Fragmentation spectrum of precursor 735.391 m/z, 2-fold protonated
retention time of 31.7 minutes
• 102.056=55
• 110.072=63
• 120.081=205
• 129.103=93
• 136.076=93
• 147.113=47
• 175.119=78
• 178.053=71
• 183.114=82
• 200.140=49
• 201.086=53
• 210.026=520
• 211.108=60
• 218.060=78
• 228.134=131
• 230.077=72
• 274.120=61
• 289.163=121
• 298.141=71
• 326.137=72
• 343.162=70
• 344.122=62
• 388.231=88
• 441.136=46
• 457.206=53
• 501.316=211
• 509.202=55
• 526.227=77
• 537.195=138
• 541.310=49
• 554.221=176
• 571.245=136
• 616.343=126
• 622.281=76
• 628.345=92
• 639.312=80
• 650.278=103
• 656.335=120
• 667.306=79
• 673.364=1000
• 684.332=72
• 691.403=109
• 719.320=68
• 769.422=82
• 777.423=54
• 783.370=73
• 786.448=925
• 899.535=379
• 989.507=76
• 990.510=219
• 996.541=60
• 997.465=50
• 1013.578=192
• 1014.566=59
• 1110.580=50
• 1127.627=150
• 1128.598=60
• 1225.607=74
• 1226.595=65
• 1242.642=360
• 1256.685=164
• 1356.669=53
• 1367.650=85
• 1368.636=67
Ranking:
* LNDNNLLGDLVRN, 99%
PTMs: none | Elemental formula: C61H104N20O22 | Calculated mass: 1468.7634 Da | Explained intensity: 57% | Bond coverage: 10 of 12 | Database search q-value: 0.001 | Protein match: CBS domain containing protein (ACA1_246090, L8GMN2) | Peptide ends: one end was not made by the enzyme
Explained peaks: 673.364 -> y6, 786.448 -> y7, 899.535 -> y8, 1242.642 -> y11, 501.316 -> y4, 1013.578 -> y9, 554.221 -> b5-NH3, 1127.627 -> y10, 571.245 -> b5, 228.134 -> b2, 616.343 -> y5, 289.163 -> y2, 656.335 -> y6-NH3, 388.231 -> y3, 769.422 -> y7-NH3, 667.306 -> b6-NH3, 684.332 -> b6, 326.137 -> b3-NH3, 230.077 -> ND internal, 343.162 -> b3, 344.122 -> NDN internal, 996.541 -> y9-NH3, 211.108 -> b2-NH3, 457.206 -> b4, 200.140 -> a2

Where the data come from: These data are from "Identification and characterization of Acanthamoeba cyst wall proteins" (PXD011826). Sampled organism(s): Acanthamoeba castellanii str. Neff. Sample conditions: strain: Neff; material: purified mature cyst walls. The proteins had been digested by trypsin.